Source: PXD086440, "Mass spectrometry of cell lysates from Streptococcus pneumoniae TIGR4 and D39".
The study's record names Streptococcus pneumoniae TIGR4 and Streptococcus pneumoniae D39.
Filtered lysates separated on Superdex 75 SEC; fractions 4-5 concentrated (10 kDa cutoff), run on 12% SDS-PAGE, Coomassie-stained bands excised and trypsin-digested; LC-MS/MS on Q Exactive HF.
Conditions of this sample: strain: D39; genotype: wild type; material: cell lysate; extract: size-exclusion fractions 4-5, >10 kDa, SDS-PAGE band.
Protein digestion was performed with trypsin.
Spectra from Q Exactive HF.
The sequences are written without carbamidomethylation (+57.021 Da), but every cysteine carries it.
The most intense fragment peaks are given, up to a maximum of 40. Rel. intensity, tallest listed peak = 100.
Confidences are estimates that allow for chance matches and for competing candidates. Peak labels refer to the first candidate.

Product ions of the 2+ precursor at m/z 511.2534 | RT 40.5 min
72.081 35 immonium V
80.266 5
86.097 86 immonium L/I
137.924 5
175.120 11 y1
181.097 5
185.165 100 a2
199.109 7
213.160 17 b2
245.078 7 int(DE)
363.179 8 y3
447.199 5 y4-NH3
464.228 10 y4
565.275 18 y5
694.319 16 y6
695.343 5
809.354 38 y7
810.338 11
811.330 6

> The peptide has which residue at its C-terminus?
R = arginine.

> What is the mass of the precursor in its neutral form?
With 1.00728 as the proton mass, (m/z − 1.00728) × 2 = 1020.492 Da.

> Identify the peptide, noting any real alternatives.
LVDETTGMR 99%

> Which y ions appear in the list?
y1, y3, y4, y5, y6 and y7.

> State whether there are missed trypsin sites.
None present.